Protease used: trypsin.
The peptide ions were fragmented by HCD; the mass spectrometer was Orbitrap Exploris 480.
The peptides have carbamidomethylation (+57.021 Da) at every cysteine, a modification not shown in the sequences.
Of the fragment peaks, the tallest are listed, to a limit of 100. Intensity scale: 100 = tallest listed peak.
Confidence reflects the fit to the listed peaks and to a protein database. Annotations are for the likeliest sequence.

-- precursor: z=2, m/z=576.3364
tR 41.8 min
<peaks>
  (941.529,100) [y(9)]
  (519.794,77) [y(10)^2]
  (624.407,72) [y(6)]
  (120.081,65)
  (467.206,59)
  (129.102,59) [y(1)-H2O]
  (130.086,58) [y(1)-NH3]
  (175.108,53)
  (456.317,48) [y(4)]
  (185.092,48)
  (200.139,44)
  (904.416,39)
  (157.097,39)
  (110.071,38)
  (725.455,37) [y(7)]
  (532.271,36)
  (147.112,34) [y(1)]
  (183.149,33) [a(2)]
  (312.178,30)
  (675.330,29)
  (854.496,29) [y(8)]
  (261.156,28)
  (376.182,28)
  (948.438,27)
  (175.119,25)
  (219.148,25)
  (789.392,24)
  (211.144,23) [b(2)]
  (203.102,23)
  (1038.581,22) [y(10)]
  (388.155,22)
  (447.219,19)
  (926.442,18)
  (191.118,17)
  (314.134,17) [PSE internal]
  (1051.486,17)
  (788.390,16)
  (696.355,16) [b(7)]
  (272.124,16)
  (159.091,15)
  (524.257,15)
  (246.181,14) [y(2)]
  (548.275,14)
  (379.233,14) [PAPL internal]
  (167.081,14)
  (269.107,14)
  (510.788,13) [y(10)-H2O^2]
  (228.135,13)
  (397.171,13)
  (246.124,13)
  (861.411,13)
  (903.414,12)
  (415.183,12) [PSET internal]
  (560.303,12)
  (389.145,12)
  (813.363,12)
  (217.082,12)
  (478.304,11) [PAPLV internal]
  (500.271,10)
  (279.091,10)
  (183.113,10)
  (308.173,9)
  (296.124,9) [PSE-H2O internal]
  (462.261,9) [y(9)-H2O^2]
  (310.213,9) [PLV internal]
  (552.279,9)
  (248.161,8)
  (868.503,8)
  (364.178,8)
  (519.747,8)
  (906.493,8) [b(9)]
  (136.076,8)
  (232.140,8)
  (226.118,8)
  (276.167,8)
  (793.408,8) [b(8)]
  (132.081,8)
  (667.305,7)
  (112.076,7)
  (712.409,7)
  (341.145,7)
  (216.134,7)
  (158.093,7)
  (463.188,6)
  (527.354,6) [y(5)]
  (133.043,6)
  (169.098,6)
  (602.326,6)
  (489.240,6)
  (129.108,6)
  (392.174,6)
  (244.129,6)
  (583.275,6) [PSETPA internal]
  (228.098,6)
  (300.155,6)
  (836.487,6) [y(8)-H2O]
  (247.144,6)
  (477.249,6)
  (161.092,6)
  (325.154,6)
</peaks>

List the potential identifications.
LPSETPAPLVK
Est. probability: 99%
Next best: none

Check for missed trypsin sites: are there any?
Zero.

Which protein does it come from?
Seed linoleate 9S-lipoxygenase-3 (LOX1.3, P09186, Glycine max), residues 168 to 178 (not unique: other genes encoding it, 5).

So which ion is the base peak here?
Peak m/z 941.529 -> y(9): the last 9 residues (SETPAPLVK), charge 1+.

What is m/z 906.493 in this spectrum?
The ion at m/z 906.493 is b(9), corresponding to the first 9 residues (LPSETPAPL), charge 1+.